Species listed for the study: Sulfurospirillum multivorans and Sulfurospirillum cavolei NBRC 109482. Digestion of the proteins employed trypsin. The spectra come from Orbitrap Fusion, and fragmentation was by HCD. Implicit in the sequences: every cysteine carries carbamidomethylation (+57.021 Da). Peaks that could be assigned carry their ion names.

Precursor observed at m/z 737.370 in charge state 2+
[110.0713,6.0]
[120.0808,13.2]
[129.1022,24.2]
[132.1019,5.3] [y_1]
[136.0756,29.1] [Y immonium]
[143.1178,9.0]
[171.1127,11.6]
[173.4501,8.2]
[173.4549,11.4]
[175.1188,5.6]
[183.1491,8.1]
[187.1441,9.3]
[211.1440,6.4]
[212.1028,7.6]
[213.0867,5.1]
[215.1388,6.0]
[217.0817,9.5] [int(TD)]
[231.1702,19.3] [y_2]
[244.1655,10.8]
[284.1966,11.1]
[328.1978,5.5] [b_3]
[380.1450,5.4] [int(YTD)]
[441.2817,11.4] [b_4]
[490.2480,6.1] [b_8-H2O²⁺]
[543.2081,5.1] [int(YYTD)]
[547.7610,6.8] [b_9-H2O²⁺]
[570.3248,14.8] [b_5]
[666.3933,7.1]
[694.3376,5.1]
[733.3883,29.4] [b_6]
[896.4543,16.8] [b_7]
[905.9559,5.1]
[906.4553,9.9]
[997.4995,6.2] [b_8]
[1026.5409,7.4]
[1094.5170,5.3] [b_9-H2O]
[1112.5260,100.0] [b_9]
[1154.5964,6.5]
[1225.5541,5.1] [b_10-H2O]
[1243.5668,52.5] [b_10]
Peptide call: KAQIEYYTDMVL
Probability correct: 99%
Mods: none; Theoretical neutral mass: 1472.7221 Da; Matched intensity: 63%; Cleavages seen: 9 of 11; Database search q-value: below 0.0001; Protein match: Pyruvate kinase (pyk, A0AA86ALD1); Location: 470-481; Organism: Sulfurospirillum multivorans